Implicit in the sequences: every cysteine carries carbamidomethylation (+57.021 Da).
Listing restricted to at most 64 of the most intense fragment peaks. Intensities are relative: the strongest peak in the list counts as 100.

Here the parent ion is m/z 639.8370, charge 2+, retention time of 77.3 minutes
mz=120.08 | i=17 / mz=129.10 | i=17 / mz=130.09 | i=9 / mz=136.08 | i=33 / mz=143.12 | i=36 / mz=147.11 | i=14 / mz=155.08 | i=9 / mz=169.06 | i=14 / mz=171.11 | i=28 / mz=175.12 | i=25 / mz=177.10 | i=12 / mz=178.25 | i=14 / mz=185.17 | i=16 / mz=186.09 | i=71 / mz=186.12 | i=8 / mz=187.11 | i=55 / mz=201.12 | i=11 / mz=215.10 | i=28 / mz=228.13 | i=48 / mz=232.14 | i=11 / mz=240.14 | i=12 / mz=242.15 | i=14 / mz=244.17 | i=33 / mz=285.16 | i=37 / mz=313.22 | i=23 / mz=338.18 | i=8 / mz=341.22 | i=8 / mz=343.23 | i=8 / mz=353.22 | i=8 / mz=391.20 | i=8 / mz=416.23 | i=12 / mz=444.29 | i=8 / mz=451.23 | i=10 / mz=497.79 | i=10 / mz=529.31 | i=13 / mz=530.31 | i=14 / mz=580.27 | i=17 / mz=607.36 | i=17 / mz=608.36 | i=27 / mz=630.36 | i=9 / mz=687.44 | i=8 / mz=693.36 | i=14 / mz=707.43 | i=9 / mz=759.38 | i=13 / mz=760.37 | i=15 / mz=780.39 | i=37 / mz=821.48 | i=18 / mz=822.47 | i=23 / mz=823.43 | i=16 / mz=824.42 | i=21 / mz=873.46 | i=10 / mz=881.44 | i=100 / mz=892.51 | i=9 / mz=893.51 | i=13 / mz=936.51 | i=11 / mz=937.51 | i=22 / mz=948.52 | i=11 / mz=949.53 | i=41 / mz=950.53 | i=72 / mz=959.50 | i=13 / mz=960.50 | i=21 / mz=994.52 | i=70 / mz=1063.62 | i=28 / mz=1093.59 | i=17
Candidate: ANVLTSLEFER
Est. probability: 99%
Chemical formula: C56H91N15O19 | Theoretical neutral mass: 1277.6616 Da | Precursor mass error: -1.7 ppm | Intensity explained: 31% | Measured neutral mass: 1277.659 Da | Order not fixed by the main ion series: A1-N2, F9-E10
Peak identities:
mz=120.08 | i=17 | ann=imm(F) / mz=129.10 | i=17 | ann=? / mz=130.09 | i=9 | ann=? / mz=136.08 | i=33 | ann=? / mz=143.12 | i=36 | ann=? / mz=147.11 | i=14 | ann=? / mz=155.08 | i=9 | ann=? / mz=169.06 | i=14 | ann=b2-NH3 / mz=171.11 | i=28 | ann=? / mz=175.12 | i=25 | ann=y1 / mz=177.10 | i=12 | ann=? / mz=178.25 | i=14 | ann=? / mz=185.17 | i=16 | ann=? / mz=186.09 | i=71 | ann=b2 / mz=186.12 | i=8 | ann=? / mz=187.11 | i=55 | ann=? / mz=201.12 | i=11 | ann=? / mz=215.10 | i=28 | ann=? / mz=228.13 | i=48 | ann=? / mz=232.14 | i=11 | ann=? / mz=240.14 | i=12 | ann=? / mz=242.15 | i=14 | ann=? / mz=244.17 | i=33 | ann=? / mz=285.16 | i=37 | ann=b3 / mz=313.22 | i=23 | ann=? / mz=338.18 | i=8 | ann=? / mz=341.22 | i=8 | ann=? / mz=343.23 | i=8 | ann=? / mz=353.22 | i=8 | ann=? / mz=391.20 | i=8 | ann=? / mz=416.23 | i=12 | ann=? / mz=444.29 | i=8 | ann=? / mz=451.23 | i=10 | ann=y3 / mz=497.79 | i=10 | ann=? / mz=529.31 | i=13 | ann=? / mz=530.31 | i=14 | ann=? / mz=580.27 | i=17 | ann=y4 / mz=607.36 | i=17 | ann=? / mz=608.36 | i=27 | ann=? / mz=630.36 | i=9 | ann=? / mz=687.44 | i=8 | ann=? / mz=693.36 | i=14 | ann=y5 / mz=707.43 | i=9 | ann=? / mz=759.38 | i=13 | ann=? / mz=760.37 | i=15 | ann=? / mz=780.39 | i=37 | ann=y6 / mz=821.48 | i=18 | ann=? / mz=822.47 | i=23 | ann=? / mz=823.43 | i=16 | ann=? / mz=824.42 | i=21 | ann=? / mz=873.46 | i=10 | ann=? / mz=881.44 | i=100 | ann=y7 / mz=892.51 | i=9 | ann=? / mz=893.51 | i=13 | ann=? / mz=936.51 | i=11 | ann=? / mz=937.51 | i=22 | ann=? / mz=948.52 | i=11 | ann=? / mz=949.53 | i=41 | ann=? / mz=950.53 | i=72 | ann=? / mz=959.50 | i=13 | ann=? / mz=960.50 | i=21 | ann=? / mz=994.52 | i=70 | ann=y8 / mz=1063.62 | i=28 | ann=? / mz=1093.59 | i=17 | ann=y9

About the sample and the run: The biological source of the sample is Moorella thermoacetica ATCC 39073. Recorded for this sample: strain: ATCC 39073. Digestion was done with trypsin. Instrument: Orbitrap Fusion Lumos; fragmentation: HCD.